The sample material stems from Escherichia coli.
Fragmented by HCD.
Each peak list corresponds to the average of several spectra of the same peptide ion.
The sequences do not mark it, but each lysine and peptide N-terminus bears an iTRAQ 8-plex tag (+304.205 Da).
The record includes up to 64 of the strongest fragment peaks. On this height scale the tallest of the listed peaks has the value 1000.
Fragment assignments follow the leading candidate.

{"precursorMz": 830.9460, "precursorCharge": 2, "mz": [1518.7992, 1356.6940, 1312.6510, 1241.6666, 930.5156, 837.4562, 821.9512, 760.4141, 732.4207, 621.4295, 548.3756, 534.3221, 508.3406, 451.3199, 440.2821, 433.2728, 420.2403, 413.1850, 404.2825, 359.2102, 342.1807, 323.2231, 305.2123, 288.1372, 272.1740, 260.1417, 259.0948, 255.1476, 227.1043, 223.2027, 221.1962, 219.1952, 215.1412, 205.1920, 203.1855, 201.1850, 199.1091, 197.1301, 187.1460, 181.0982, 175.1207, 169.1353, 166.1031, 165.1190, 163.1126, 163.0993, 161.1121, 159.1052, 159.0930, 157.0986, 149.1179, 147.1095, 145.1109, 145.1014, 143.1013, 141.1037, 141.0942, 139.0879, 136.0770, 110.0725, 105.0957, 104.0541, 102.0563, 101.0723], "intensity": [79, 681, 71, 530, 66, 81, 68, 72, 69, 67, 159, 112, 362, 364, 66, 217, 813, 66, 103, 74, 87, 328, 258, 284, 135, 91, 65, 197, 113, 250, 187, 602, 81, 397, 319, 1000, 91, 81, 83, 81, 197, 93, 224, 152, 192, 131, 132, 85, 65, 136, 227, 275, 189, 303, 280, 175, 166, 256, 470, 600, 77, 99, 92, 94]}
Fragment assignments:
y1	175.1207
y2	272.1740
y3	359.2102
y7	837.4562
y11	1241.6666
b1	420.2403
y2-NH3	255.1476
y3-NH3	342.1807
precursor-H2O++	821.9512
imm Y	136.0770
whole tag	305.2123
Peptide call: N(+0.98)GTFVTTYLSPR (prob. 90%)
Mods: deamidation on N1 | Molecular formula: C68[13C]7H117N18[15N]O23 | Calculated monoisotopic mass: 1659.8775 Da | Protein: Phosphatidylserine decarboxylase proenzyme (psd, P0A8K1) | Residues: 130-141 | Species: Escherichia coli | Order taken from the database: G2-V5, T6-L9